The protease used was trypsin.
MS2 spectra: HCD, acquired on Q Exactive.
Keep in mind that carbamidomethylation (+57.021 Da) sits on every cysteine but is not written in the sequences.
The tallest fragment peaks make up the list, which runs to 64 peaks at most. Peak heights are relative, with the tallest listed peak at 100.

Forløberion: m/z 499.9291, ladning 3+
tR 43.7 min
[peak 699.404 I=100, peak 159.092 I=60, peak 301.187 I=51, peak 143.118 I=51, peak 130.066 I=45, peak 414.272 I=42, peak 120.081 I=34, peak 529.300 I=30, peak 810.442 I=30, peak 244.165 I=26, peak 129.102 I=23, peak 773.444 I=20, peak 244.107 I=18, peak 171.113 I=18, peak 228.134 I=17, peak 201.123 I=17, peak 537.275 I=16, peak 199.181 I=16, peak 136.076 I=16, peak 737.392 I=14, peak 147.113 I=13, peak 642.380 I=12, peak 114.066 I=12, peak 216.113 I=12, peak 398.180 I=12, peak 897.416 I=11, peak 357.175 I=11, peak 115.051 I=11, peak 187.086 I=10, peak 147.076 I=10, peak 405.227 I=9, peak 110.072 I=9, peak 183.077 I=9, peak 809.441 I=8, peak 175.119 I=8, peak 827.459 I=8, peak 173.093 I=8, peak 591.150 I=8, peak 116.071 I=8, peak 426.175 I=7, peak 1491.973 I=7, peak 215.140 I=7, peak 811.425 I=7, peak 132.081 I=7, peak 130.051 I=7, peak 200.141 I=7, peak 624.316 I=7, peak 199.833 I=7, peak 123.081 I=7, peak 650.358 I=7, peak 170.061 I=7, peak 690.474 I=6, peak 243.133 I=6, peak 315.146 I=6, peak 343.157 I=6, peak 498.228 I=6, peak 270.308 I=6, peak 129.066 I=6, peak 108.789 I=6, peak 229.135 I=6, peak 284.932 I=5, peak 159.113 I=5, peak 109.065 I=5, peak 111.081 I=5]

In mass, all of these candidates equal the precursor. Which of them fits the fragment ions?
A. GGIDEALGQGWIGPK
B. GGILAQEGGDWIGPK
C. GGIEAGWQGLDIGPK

Option C. Matched ions (b and y): 7 for A, 6 for B and 11 for C.

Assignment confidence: secure, 99%
Matched peaks:
y1 +K	147.113
y2 +P	244.165
y3 +G	301.187
y4 +I	414.272
y5 +D	529.300
y6 +L	642.380
y7 +G	699.404
y8 +Q	827.459
b2 +GG	115.051
b3 +I	228.134
b4 +E	357.175
y1-H2O	129.102
y8-H2O	809.441
y8-NH3	810.442
y8-H2O++	405.227
a3	200.141
int AG	129.066
int GI-CO	143.118
int GI	171.113
int IE-CO	215.140
int GW-CO	216.113
int IE	243.133
int GW	244.107
int WQ	315.146
imm(W)	159.092
b3 isotope	229.135